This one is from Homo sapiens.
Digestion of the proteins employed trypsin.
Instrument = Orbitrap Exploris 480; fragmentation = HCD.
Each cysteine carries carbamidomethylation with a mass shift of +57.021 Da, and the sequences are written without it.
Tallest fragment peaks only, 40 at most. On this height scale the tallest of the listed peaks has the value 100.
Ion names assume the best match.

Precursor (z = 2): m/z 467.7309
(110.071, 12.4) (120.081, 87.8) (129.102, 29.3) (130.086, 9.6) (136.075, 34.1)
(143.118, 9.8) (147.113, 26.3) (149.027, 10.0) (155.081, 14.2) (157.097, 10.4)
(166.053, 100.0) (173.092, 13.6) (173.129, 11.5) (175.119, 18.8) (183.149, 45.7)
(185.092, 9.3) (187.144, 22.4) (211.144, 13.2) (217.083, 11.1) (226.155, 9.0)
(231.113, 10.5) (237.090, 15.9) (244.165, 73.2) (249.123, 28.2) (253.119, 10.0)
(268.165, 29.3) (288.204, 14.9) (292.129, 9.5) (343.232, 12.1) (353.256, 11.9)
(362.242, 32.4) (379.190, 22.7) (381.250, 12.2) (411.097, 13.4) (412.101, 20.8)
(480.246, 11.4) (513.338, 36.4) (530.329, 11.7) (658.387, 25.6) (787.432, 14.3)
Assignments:
166.053 → y1
237.090 → y2
211.144 → b2
268.165 → b3
381.250 → b4
173.092 → y2-CH4SO
183.149 → a2
353.256 → a4
Possible peptides: {"LPGISETAM[+15.9949]": 0.99}
Molecular formula: C39H67N9O15S | Theoretical neutral mass: 933.4477 Da | Error: -0.5 ppm | Cleavages seen: 5 of 8 | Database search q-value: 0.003 | Source protein: Succinate dehydrogenase [ubiquinone] flavoprotein subunit, mitochondrial (SDHA, P31040) | Protein's organism: Homo sapiens